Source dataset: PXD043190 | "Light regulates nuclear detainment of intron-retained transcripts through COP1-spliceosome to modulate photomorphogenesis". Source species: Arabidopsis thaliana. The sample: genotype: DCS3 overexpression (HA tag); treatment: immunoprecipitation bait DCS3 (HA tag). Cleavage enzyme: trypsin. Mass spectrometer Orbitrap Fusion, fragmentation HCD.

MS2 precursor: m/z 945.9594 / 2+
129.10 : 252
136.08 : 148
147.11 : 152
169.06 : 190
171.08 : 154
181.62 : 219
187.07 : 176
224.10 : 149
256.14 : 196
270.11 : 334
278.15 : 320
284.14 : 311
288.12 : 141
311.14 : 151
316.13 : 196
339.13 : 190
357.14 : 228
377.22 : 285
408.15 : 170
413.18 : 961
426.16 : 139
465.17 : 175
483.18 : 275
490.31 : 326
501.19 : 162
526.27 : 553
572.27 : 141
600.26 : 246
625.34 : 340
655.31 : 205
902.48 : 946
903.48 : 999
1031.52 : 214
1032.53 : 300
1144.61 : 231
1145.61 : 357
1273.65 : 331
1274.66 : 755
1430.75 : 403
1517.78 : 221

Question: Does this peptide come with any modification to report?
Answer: Negative.

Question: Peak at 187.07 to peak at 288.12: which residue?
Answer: The residue mass of threonine (T) is 101.05, which matches the gap of 101.05.

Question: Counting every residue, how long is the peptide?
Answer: 17 residues in total.

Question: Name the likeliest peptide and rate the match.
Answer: EGTSSGVELEPWEIVMK (99%)

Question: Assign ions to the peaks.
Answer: 147.11 = y1; 278.15 = y2; 377.22 = y3; 490.31 = y4; 902.48 = y7; 1031.52 = y8; 1144.61 = y9; 1273.65 = y10; 187.07 = b2; 288.12 = b3; 129.10 = y1-H2O; 169.06 = b2-H2O; 270.11 = b3-H2O; 357.14 = b4-H2O; 501.19 = b6-H2O; 600.26 = b7-H2O; 413.18 = int(EPW); 526.27 = int(LEPW); 625.34 = int(PWEIV); 903.48 = y7 13C

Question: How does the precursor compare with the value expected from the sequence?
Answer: Error -2.0 ppm vs. calculated m/z 945.9613.

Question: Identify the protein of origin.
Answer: Auxin transport protein BIG (BIG, Q9SRU2), residues 5021 to 5037; the same sequence is also encoded elsewhere (other genes: 4).

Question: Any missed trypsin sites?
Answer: There are none.

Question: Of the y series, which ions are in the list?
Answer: y1, y2, y3, y4, y7, y8, y9 and y10.